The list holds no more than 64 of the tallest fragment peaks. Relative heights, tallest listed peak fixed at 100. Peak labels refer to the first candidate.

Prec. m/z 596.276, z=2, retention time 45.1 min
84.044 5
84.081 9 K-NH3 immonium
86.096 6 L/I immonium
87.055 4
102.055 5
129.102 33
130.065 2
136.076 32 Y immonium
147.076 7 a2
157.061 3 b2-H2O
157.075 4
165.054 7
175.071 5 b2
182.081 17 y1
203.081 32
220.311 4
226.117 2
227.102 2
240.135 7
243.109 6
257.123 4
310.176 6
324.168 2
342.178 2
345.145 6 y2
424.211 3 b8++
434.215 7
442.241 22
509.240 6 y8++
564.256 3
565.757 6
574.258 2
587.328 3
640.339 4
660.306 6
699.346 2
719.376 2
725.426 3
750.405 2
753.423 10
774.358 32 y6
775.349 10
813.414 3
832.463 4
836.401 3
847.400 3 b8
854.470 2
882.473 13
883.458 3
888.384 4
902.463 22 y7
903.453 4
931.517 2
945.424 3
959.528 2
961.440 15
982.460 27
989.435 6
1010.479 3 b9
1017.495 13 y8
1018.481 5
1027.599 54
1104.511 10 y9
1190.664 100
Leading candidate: SSDKGRLCYY
Probability correct: 99%
Close rivals: none found
Formula: C51H78N14O17S
Cleavages seen: 6 of 9
Source protein: mRNA export factor GLE1 (GLE1, Q53GS7)
Taxon: Homo sapiens
Measured neutral mass: 1190.537 Da

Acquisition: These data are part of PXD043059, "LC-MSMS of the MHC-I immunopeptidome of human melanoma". The sample material stems from Homo sapiens. The spectra come from peptides that were not subjected to protease digestion. MS instrument: orbitrap.